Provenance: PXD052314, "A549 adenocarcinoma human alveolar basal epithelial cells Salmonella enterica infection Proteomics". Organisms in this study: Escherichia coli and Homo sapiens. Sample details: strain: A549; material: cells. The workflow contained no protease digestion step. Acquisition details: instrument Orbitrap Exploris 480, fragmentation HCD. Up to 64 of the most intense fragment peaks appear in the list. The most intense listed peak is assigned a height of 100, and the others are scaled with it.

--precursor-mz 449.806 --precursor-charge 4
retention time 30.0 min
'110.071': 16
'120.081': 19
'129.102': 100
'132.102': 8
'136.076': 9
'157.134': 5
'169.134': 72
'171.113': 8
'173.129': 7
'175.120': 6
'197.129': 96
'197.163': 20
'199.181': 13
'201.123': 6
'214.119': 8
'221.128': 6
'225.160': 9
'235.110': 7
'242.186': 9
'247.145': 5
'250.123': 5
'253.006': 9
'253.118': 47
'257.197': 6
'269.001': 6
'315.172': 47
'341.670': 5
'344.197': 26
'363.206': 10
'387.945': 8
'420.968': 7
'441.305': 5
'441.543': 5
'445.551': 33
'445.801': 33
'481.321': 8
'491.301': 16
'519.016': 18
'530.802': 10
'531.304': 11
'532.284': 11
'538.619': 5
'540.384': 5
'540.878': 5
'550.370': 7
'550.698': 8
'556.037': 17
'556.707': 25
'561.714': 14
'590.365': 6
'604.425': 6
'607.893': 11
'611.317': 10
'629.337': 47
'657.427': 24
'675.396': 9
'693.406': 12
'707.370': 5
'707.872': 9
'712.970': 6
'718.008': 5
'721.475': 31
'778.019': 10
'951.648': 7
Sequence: KILKVIRKNLVKKCL
Est. probability: 50%
Other possibilities: KILKVIRKNIVKKCL (prob. 50%)
Measured neutral mass: 1795.195 Da
Explained peaks for the first candidate: {"132.102": "y1", "235.110": "y2", "363.206": "y3", "491.301": "y4", "590.365": "y5", "607.893": "y10²⁺", "657.427": "y11²⁺", "721.475": "y12²⁺", "481.321": "y12³⁺", "778.019": "y13²⁺", "519.016": "y13³⁺", "556.707": "y14³⁺", "242.186": "b2", "225.160": "b2-NH3", "169.134": "b3-H2O²⁺", "445.551": "parent-NH3⁴⁺", "445.801": "parent-NH3⁴⁺ 13C"}